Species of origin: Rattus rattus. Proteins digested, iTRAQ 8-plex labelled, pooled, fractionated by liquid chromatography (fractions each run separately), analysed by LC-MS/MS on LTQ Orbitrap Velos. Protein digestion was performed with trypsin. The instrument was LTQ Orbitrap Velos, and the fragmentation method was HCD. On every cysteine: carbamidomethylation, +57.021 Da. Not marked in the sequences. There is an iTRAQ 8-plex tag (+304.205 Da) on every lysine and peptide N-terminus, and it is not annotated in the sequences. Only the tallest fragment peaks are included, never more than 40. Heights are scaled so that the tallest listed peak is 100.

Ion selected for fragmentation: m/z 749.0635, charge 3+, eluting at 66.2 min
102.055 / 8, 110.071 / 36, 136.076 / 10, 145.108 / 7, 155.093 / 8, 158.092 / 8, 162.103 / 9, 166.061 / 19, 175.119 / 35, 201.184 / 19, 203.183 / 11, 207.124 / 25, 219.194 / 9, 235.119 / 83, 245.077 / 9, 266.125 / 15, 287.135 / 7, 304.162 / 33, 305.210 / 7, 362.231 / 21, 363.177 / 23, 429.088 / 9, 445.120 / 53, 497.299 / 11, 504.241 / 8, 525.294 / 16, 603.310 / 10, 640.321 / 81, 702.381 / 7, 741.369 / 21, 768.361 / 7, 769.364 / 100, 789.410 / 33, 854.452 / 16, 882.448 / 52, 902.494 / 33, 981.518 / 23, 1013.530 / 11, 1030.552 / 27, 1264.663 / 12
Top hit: GYDELVPHQISVVAEER (prob. 99%)
Mods: only the fixed ones
Chemical formula: C92[13C]7H157N26[15N]O32
Precursor mass error: -0.3 ppm
Share of listed intensity explained: 84%
Bond coverage: 14 of 16
Residues the ladder does not order: P7-H8, A14-E15
Annotated peaks: 175.119 y1; 304.162 y2; 504.241 y4; 603.310 y5; 702.381 y6; 789.410 y7; 902.494 y8; 1030.552 y9; 1264.663 y11; 362.231 b1; 525.294 b2; 640.321 b3; 769.364 b4; 882.448 b5; 981.518 b6; 158.092 y1-NH3; 287.135 y2-NH3; 1013.530 y9-NH3; 497.299 a2; 741.369 a4; 854.452 a5; 207.124 int. PH-CO; 235.119 int. PH; 245.077 int. DE; 266.125 int. HQ; 363.177 int. PHQ; 102.055 imm(E); 110.071 imm(H); 136.076 imm(Y); 305.210 cleaved tag